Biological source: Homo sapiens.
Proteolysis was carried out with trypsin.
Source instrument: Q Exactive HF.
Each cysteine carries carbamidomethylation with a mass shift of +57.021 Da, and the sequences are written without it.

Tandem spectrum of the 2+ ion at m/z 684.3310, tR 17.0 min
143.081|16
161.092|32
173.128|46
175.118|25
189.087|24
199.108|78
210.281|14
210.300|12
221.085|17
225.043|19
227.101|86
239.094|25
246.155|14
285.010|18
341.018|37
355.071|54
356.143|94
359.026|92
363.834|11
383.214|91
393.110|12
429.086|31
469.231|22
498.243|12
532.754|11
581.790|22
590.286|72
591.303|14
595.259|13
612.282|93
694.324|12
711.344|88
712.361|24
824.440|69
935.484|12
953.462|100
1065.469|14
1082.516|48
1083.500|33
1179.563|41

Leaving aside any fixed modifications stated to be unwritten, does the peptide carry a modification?
No, there is none to report.

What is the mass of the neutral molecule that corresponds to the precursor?
1366.647 Da = 2 × (m/z − 1.00728).

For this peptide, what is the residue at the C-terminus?
Arginine [R].

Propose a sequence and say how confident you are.
TSPEELVNDHAR (confident, 99%)

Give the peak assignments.
175.118 = y1 +R; 246.155 = y2 +A; 383.214 = y3 +H; 498.243 = y4 +D; 612.282 = y5 +N; 711.344 = y6 +V; 824.440 = y7 +L; 953.462 = y8 +E; 1082.516 = y9 +E; 1179.563 = y10 +P; 590.286 = y10++; 189.087 = b2 +TS; 595.259 = y5-NH3; 694.324 = y6-NH3; 935.484 = y8-H2O; 532.754 = y9-H2O++; 581.790 = y10-NH3++; 161.092 = a2; 199.108 = int(PE-CO); 227.101 = int(PE); 356.143 = int(PEE)